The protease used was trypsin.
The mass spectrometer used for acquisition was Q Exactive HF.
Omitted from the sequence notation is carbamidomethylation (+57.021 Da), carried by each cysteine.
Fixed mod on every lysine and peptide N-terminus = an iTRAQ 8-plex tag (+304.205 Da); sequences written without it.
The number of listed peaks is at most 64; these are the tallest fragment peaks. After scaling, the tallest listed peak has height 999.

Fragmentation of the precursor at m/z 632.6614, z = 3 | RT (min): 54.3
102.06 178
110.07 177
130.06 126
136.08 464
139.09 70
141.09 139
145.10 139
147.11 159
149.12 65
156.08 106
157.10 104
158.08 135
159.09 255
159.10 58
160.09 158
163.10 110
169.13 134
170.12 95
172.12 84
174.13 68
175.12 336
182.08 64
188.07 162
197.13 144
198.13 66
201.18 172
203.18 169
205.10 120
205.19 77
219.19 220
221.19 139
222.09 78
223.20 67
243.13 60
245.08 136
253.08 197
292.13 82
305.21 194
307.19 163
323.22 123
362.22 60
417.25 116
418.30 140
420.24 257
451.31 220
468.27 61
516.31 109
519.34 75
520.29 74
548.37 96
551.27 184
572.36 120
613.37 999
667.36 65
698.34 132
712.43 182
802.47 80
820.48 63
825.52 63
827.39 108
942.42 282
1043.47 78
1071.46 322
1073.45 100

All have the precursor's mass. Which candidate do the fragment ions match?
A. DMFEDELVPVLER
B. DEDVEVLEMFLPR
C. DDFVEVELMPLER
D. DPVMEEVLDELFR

Answer: A, DMFEDELVPVLER.

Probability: 0.99
Identified fragments:
175.12 y1+
417.25 y3+
516.31 y4+
613.37 y5+
307.19 y5++
712.43 y6+
825.52 y7+
420.24 b1+
551.27 b2+
698.34 b3+
827.39 b4+
942.42 b5+
1071.46 b6+
1043.47 a6+
102.06 imm(E)